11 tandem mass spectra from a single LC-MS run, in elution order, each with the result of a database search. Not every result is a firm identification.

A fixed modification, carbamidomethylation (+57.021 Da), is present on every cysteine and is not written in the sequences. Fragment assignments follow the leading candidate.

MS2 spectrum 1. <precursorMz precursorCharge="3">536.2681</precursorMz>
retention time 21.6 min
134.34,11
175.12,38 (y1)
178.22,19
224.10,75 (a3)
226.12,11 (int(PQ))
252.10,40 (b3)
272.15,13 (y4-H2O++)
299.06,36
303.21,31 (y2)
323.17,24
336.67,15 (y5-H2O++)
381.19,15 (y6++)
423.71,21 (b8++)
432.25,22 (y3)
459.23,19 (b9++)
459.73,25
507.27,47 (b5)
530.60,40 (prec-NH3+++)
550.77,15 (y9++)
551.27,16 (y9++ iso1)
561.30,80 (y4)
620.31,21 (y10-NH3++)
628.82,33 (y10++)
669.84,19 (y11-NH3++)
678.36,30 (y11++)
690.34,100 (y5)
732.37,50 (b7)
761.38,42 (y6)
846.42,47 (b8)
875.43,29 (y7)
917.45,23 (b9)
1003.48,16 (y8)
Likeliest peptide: D[Dehydrated]GPVRPQNAEEEKR
Probability: 85%
Other possibilities: none close
Molecular formula: C66H107N23O24
Share of listed intensity explained: 89%
Backbone bonds with an ion: 11 of 13
Organism: Homo sapiens
Observed mass: 1605.782 Da
Order not fixed by the main ion series: D1-P3

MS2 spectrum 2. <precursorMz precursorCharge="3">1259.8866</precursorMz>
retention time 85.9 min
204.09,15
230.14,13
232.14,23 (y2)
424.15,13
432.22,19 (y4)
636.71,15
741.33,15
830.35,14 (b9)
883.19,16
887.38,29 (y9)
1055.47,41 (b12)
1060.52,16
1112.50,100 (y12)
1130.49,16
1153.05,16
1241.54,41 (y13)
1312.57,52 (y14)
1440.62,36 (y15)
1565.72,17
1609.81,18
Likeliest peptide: VGDSVDAEGPAGDSVDAEGPLGDNIQAEGPAGD[Dehydrated]SVDAEGR
Probability: 15%
Other possibilities: VGDSVDAEGPAGDSVDAEGPLGDNIQAEGPAGDSVD[Dehydrated]AEGR [15%]
Observed mass: 3776.638 Da

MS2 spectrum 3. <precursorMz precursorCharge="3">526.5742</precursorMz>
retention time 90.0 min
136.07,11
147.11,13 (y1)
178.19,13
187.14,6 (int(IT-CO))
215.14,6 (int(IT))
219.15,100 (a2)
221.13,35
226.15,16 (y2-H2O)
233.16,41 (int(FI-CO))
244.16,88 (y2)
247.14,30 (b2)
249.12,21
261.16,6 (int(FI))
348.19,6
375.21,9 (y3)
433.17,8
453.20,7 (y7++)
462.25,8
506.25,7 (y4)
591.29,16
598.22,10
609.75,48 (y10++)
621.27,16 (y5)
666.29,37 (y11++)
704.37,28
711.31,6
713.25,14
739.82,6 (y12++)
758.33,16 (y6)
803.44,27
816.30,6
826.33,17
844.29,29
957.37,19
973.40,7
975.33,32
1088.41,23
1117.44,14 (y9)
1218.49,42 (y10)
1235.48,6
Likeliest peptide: VFITD[Dehydrated]DFHDMMPK
Probability: 45%
Other possibilities: VFITDD[Dehydrated]FHDMMPK [45%]
Organism: Homo sapiens
Observed mass: 1576.701 Da

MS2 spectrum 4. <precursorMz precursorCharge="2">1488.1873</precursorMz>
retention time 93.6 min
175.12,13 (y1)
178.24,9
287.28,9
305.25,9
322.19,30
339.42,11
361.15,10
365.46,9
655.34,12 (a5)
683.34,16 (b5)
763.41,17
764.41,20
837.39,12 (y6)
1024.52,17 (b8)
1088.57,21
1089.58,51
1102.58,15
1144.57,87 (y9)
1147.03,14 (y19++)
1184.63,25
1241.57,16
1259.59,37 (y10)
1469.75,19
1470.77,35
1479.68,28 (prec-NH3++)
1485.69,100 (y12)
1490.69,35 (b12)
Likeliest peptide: YKVEYPIMYSTDPEN[Deamidated]GHIFNCIQR
Probability: 90%
Other possibilities: none close
Molecular formula: C133H195N33O41S2
Share of listed intensity explained: 55%
Backbone bonds with an ion: 7 of 23
Organism: Homo sapiens
Observed mass: 2974.360 Da
Order not fixed by the main ion series: Y1-Y5, P6-M8, Y9-D12, P13-E14, G16-I18, F19-Q23

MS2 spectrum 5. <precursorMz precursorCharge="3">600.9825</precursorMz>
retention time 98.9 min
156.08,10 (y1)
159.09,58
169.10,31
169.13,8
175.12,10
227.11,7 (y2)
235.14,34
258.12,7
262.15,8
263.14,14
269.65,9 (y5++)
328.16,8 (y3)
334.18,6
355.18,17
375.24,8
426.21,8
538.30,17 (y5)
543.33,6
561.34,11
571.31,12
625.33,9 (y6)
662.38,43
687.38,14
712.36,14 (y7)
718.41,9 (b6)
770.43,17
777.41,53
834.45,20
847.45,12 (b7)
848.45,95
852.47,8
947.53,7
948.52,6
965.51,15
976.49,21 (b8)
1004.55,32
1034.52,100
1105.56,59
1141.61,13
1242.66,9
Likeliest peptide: KLFETVEELSSPLTAH
Probability: 90%
Other possibilities: none close
Molecular formula: C81H129N19O27
Share of listed intensity explained: 14%
Backbone bonds with an ion: 9 of 15
Organism: Homo sapiens
Observed mass: 1799.926 Da
Order not fixed by the main ion series: K1-V6, P12-L13

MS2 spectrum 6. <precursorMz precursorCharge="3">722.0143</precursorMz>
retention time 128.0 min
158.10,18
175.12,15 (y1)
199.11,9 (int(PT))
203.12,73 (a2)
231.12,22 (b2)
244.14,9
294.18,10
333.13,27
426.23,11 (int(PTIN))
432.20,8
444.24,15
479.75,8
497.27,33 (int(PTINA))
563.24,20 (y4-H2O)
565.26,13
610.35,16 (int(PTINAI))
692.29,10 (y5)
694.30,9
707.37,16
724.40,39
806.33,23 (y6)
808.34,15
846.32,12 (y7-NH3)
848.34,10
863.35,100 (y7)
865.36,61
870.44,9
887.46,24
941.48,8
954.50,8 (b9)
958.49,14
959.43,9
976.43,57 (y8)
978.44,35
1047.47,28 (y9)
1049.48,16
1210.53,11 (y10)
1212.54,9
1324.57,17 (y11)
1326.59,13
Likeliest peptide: MVPTINAINYALGNE[Dehydrated]M[Oxidation]VCR
Probability: 60%
Other possibilities: none close
Observed mass: 2163.021 Da

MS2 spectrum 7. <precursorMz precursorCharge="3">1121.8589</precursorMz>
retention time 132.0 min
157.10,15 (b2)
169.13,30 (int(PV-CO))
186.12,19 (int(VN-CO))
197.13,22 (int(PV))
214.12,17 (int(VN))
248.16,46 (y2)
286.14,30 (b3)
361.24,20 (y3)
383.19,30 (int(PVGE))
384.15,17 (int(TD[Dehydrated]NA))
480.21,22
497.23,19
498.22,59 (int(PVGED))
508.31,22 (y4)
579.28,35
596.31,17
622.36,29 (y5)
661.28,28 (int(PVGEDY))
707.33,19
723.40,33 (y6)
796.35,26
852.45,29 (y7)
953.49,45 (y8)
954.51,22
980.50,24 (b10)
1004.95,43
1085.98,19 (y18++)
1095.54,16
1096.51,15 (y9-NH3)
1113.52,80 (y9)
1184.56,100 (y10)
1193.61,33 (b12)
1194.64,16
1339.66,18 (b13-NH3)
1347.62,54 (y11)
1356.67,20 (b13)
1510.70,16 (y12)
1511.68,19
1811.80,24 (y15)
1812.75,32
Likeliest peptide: GVEVTD[Dehydrated]NALVNVYPVGEDYYACTETNFITK
Probability: 60%
Other possibilities: GVEVT[Dehydrated]DNALVNVYPVGEDYYACTETNFITK [25%]
Organism: Homo sapiens
Observed mass: 3362.555 Da

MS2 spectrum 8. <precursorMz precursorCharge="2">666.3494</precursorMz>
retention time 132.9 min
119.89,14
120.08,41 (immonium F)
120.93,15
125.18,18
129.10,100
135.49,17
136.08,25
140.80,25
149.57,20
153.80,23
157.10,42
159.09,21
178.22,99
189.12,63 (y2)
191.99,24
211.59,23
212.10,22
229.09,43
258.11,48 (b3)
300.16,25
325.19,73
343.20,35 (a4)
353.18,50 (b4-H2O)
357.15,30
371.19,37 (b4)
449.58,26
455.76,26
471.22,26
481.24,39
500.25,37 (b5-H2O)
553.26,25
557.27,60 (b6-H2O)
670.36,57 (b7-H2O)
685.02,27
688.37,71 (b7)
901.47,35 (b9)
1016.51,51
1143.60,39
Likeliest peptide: EAGLFGLVNNAGVA
Probability: 90%
Other possibilities: none close
Molecular formula: C59H94N16O19
Share of listed intensity explained: 37%
Backbone bonds with an ion: 5 of 13
Organism: Homo sapiens
Observed mass: 1330.684 Da
Order not fixed by the main ion series: E1-G3, F5-L7, V8-N9, N10-G12, V13-A14

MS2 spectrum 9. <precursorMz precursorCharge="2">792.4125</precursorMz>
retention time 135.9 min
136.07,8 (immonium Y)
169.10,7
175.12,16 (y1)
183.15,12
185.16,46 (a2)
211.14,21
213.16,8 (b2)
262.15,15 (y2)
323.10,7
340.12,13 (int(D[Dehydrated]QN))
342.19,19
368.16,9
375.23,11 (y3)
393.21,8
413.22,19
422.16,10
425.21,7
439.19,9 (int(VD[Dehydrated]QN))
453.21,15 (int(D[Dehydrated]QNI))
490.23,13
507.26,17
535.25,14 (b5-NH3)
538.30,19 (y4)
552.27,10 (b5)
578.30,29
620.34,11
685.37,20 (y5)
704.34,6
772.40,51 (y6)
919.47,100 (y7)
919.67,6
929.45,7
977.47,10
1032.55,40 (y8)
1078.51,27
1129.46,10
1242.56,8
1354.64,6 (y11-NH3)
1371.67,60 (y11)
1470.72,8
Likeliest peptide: LVD[Dehydrated]QNIFSFYLSR
Probability: 85%
Other possibilities: none close
Molecular formula: C75H110N18O20
Share of listed intensity explained: 63%
Backbone bonds with an ion: 9 of 12
Organism: Homo sapiens
Observed mass: 1582.810 Da
Order not fixed by the main ion series: L1-V2, D3-N5

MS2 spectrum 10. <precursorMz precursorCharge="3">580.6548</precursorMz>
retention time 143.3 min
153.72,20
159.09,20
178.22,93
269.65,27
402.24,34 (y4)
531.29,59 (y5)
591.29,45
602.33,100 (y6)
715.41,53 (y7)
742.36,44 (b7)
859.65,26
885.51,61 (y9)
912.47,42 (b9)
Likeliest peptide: PAMLPTMIGLLAEAGVR
Probability: 90%
Other possibilities: none close
Molecular formula: C77H134N20O21S2
Share of listed intensity explained: 63%
Backbone bonds with an ion: 7 of 16
Organism: Homo sapiens
Observed mass: 1738.943 Da
Order not fixed by the main ion series: P1-M7, A14-R17

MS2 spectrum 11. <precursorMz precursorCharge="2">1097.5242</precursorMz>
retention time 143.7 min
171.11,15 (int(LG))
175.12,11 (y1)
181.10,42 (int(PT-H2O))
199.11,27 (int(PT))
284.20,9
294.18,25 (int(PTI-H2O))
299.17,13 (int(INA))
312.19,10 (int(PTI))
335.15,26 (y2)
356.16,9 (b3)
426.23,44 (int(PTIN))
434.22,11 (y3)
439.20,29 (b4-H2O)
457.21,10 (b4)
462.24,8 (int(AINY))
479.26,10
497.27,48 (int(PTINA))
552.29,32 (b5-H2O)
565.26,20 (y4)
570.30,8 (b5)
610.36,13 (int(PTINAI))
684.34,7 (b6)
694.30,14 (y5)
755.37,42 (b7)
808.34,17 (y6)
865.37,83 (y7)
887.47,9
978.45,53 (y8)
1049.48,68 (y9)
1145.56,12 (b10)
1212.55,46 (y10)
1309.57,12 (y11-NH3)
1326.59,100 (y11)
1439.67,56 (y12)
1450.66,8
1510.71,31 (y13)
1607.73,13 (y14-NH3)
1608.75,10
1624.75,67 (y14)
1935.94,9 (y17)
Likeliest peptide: [Formyl]-MVPTINAINYALGNEMVCR
Probability: 85%
Other possibilities: none close
Molecular formula: C93H152N26O29S3
Share of listed intensity explained: 96%
Backbone bonds with an ion: 17 of 18
Organism: Homo sapiens
Observed mass: 2193.034 Da
Order not fixed by the main ion series: M1-V2

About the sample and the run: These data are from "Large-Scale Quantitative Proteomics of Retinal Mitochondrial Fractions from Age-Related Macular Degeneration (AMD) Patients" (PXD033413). The sample was obtained from Homo sapiens. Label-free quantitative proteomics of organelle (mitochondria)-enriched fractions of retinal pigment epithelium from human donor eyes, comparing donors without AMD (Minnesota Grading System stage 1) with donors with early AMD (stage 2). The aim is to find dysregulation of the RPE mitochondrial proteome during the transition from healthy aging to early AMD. Sample conditions: material: retinal pigment epithelium, organelle-enriched fraction; clinical group: early AMD (Minnesota Grading System stage 2). Peptides were produced with trypsin as the protease. Acquired on Orbitrap Fusion Lumos.